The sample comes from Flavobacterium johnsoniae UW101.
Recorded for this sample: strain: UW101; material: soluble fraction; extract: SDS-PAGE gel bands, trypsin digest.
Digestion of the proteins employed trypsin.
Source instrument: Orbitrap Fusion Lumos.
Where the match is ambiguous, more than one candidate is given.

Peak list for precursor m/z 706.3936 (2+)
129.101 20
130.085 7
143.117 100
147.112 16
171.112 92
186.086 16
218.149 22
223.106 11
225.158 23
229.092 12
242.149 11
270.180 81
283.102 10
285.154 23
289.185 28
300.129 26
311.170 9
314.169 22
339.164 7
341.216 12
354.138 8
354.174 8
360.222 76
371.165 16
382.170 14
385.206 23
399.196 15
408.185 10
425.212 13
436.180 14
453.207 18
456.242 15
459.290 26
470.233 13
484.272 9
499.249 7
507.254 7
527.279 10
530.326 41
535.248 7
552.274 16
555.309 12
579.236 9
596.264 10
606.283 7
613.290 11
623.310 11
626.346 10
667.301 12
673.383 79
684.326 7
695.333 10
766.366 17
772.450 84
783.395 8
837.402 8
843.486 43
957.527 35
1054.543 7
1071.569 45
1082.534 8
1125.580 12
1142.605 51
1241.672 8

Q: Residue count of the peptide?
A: Residues: 15.

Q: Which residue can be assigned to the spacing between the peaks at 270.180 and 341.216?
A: A gap of 71.036 fits alanine (A), residue mass 71.037.

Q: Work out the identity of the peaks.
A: y1-H2O (129.101), y1-NH3 (130.085), a2 (143.117), y1 (147.112), b2 (171.112), int(AN) (186.086), y2 (218.149), int(NN) (229.092), int(AVA) (242.149), b3 (270.180), int(VAN) (285.154), y3 (289.185), int(ANN) (300.129), int(AVE[+14.0157]) (314.169), b4 (341.216), y4 (360.222), int(ANNA) (371.165), int(AVE[+14.0157]A) (385.206), int(VANN) (399.196), y5 (459.290), y6 (530.326), b6-NH3 (552.274), b7-NH3 (623.310), y7 (673.383), y8 (772.450), y9 (843.486), y10 (957.527), y11-NH3 (1054.543), y11 (1071.569), y12-NH3 (1125.580), y12 (1142.605), y13 (1241.672)

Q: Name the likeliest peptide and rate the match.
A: GIVANNAVE[+14.0157]AVAAAK - 0.90

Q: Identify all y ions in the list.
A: y1, y2, y3, y4, y5, y6, y7, y8, y9, y10, y11, y12 and y13.

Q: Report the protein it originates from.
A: Succinate--CoA ligase [ADP-forming] subunit beta (sucC, A5FHX8), residues 22 to 36.